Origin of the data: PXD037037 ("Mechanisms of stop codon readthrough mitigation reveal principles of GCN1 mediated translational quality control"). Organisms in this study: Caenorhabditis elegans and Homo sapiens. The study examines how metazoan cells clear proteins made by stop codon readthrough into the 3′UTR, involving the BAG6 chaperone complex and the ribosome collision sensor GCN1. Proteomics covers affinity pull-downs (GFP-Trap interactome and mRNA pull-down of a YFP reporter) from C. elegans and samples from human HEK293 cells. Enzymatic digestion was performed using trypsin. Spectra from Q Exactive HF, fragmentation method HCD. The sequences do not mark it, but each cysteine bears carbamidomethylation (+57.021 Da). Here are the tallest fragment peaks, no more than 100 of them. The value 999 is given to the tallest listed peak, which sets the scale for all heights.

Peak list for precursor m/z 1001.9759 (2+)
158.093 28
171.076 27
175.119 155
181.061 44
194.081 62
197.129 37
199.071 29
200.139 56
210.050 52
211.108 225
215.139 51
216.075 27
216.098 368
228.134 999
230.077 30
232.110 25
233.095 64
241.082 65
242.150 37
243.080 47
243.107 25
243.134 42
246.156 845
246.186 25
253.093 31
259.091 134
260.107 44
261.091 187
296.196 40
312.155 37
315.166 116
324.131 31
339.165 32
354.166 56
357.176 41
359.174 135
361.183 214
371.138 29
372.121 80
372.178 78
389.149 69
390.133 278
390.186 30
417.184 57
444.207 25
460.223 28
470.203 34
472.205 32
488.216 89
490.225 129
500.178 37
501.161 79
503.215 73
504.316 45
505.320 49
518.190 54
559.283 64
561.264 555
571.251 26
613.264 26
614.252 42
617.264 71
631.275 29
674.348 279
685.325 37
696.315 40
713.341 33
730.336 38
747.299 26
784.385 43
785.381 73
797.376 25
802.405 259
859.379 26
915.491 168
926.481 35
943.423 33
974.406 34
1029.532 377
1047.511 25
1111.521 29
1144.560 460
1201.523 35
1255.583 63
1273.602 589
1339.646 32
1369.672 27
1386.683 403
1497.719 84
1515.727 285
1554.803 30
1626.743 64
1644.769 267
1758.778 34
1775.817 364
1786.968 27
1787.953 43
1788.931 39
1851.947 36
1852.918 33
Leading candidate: VQMEELEDNLQIAEDAR
Match confidence: 0.99
Elemental formula: C82H135N23O33S | Backbone bonds with an ion: 15 of 16 | Protein match: Myosin-11 (nmy-1, Q20641) | Residues: 1543-1559 | Protein's organism: Caenorhabditis elegans | Precursor neutral mass: 2001.937 Da | Order not fixed by the main ion series: V1-Q2
Assigned peaks: [(158.093, "y1-NH3"), (175.119, "y1"), (200.139, "a2"), (211.108, "b2-NH3"), (215.139, "int EL-CO"), (228.134, "b2"), (230.077, "int DN"), (232.110, "int QM-CO"), (233.095, "int ME-CO"), (241.082, "int EE-H2O"), (242.150, "int LQ"), (243.080, "int ME-H2O"), (243.134, "int EL"), (246.156, "y2"), (259.091, "int EE"), (260.107, "int QM"), (261.091, "int ME"), (354.166, "int EEL-H2O"), (359.174, "b3"), (361.183, "y3"), (371.138, "int QME-H2O"), (372.121, "int MEE-H2O"), (372.178, "int EEL"), (389.149, "int QME"), (390.133, "int MEE"), (460.223, "a4"), (470.203, "b4-H2O"), (472.205, "int LEDN"), (488.216, "b4"), (490.225, "y4"), (503.215, "int MEEL"), (518.190, "int QMEE"), (561.264, "y5"), (617.264, "b5"), (674.348, "y6"), (730.336, "b6"), (785.381, "y7-NH3"), (802.405, "y7"), (859.379, "b7"), (915.491, "y8"), (943.423, "y16-H2O^2"), (974.406, "b8"), (1029.532, "y9"), (1144.560, "y10"), (1255.583, "y11-H2O"), (1273.602, "y11"), (1369.672, "y12-NH3"), (1386.683, "y12"), (1497.719, "y13-H2O"), (1515.727, "y13"), (1644.769, "y14"), (1758.778, "y15-NH3"), (1775.817, "y15")]